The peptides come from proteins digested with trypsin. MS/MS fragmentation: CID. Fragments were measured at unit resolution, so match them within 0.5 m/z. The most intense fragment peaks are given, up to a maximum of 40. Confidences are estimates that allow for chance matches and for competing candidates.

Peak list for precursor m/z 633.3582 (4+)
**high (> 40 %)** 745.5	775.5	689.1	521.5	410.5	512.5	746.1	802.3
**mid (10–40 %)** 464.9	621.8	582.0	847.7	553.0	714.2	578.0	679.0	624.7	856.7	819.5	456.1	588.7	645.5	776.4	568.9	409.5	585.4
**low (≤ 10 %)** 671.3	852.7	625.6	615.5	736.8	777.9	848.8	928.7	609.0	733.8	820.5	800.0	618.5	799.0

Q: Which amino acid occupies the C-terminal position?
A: The residue is lysine (K).

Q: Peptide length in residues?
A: Residue count: 23.

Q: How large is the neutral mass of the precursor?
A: Result 2529.404 Da; calc: (m/z − 1.00728) × 4.

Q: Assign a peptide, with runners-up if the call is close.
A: SLRLPM(ox)LTIISNAGLDPHPIVEK
Estimated probability: 0.99

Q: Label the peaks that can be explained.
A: y(5)+ at 585.4; y(7)+ at 819.5; y(7)++ at 410.5; y(10)++ at 553.0; y(11)++ at 588.7; y(12)++ at 645.5; y(13)++ at 689.1; y(14)++ at 745.5; y(15)++ at 802.3; y(16)++ at 852.7; b(8)+ at 928.7; b(8)++ at 464.9; b(9)++ at 521.5; b(10)++ at 578.0; b(11)++ at 621.8; b(13)++ at 714.2; b(15)++ at 799.0; b(16)++ at 856.7; y(16)+++ or b(10)-H2O++ at 568.9; y(7)+ M+1 at 820.5

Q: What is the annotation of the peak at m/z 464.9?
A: The signal at m/z 464.9 is annotated b(8)++: the first 8 residues (SLRLPMLT), charge 2+.

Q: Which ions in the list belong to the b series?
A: b8, b9, b10, b11, b13, b15 and b16.

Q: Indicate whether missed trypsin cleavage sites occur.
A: 1, C-terminal to R3.

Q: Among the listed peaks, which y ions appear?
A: y5, y7, y10, y11, y12, y13, y14, y15 and y16.